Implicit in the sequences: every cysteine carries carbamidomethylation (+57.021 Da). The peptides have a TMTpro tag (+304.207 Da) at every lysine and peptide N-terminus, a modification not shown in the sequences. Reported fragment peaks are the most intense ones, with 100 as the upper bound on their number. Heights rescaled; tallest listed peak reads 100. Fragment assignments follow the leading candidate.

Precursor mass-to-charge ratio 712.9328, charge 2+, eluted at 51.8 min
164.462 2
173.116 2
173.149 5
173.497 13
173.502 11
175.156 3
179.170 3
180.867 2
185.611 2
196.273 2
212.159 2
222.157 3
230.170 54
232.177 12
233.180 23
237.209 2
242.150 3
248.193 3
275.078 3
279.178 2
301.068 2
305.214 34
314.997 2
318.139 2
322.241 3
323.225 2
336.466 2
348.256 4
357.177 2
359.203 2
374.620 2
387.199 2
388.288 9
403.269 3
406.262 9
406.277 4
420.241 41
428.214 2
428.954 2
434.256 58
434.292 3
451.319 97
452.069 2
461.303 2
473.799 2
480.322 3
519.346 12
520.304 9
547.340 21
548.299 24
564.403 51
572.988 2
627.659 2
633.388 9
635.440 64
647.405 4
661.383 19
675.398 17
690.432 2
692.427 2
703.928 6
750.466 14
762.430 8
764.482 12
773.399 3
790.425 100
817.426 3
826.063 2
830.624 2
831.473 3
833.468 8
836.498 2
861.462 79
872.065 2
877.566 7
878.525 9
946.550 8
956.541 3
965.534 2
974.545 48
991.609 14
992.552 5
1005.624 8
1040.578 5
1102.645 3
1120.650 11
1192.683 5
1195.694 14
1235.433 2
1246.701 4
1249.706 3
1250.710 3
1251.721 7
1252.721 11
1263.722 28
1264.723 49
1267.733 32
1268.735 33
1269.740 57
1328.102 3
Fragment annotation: internal LQ = 242.15, intact tag = 305.21, internal LQD = 357.18, a1 = 406.26, internal LQDA = 428.21, b1 = 434.26, y1-NH3 = 434.29, y1 = 451.32, a2 = 519.35, b2 = 547.34, y2 = 564.40, y3 = 635.44, a3 = 647.41, b3 = 675.40, parent-H2O++ = 703.93, y4 = 750.47, a4 = 762.43, b4-NH3 = 773.40, b4 = 790.43, a5 = 833.47, b5 = 861.46, y5 = 878.53, a6 = 946.55, b6-H2O = 956.54, b6 = 974.55, y6 = 991.61
Top hit: ELQDALK (confidence 99%)
Elemental formula: C51[13C]14H111N11[15N]4O19; Monoisotopic mass: 1423.8532 Da; Precursor error: -1.5 ppm; Intensity explained: 52%; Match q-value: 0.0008; Measured neutral mass: 1423.851 Da

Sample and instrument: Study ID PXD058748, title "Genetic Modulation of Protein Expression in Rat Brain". The sample originates from Rattus norvegicus. The sample: material: whole brain. For digestion, trypsin was used. Instrument and fragmentation method: Orbitrap Fusion, HCD.